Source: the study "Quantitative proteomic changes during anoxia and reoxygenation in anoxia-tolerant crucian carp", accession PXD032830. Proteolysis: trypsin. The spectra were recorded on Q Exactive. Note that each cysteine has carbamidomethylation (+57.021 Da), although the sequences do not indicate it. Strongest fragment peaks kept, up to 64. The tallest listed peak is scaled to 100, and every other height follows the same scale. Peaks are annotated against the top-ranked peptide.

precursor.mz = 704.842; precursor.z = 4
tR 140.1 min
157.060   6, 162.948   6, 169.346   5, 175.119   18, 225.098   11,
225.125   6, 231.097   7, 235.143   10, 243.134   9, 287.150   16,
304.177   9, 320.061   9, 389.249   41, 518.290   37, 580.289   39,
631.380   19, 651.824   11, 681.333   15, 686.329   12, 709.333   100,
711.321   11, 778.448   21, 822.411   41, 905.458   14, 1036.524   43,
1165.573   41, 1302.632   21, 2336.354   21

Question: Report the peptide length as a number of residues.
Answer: Length: 22 residues.

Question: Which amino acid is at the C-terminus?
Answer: R, that is, arginine.

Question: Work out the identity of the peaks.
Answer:
m/z 175.119: y1+
m/z 225.098: SH internal
m/z 225.125: EL-H2O internal
m/z 231.097: ET internal
m/z 243.134: EL internal
m/z 287.150: b2-NH3+
m/z 304.177: b2+
m/z 389.249: y3+
m/z 518.290: y4+
m/z 580.289: b4+
m/z 631.380: y5+
m/z 651.824: y10++
m/z 681.333: a5+
m/z 686.329: y11-H2O++
m/z 709.333: b5+
m/z 778.448: y6+
m/z 822.411: b6+
m/z 905.458: b7-H2O+
m/z 1036.524: y8+
m/z 1165.573: y9+
m/z 1302.632: y10+

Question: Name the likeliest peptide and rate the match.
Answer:
- FRFEELTQYVNSHEEEFIETLR | high

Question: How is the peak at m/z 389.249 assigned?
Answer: m/z 389.249 corresponds to y3+, i.e. the last 3 residues (TLR), charge 1+.

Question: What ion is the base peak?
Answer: m/z 709.333, ion b5+, the first 5 residues (FRFEE), charge 1+.